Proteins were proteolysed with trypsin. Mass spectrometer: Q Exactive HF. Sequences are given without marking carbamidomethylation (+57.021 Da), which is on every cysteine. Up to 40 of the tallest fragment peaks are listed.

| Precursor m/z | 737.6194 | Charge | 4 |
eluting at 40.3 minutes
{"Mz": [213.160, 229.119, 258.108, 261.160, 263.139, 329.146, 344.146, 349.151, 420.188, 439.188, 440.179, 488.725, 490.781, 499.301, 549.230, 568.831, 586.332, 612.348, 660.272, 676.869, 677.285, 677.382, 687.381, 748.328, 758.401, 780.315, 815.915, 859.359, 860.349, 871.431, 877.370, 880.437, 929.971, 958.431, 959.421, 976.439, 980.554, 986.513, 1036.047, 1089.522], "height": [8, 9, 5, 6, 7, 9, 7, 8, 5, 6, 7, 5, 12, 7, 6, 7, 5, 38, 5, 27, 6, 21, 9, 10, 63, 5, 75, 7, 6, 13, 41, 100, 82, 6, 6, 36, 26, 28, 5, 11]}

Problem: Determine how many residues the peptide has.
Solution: Peptide length = 27 residues.

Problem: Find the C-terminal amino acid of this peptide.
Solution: Arginine, written R.

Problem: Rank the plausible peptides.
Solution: YGQAEGAAEVIVEDYESRPPVTSPVQR [0.99]

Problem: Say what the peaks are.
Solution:
  213.160 VI internal
  229.119 EV internal
  258.108 AEG internal
  329.146 QAE internal
  344.146 VED internal
  349.151 b3
  420.188 b4
  490.781 y9++
  499.301 y4
  549.230 b5
  568.831 y10++
  586.332 y5
  612.348 y11++
  676.869 y12++
  677.285 b7
  687.381 y6
  748.328 b8
  758.401 y13++
  815.915 y14++
  859.359 b9-H2O
  860.349 b9-NH3
  871.431 y15-H2O++
  877.370 b9
  880.437 y15++
  929.971 y16++
  958.431 b10-H2O
  959.421 b10-NH3
  976.439 b10
  980.554 y9
  986.513 y17++
  1036.047 y18++
  1089.522 b11

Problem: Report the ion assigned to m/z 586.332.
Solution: m/z 586.332: y5, the last 5 residues (SPVQR), charge 1+.

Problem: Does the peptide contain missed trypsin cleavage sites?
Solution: None present.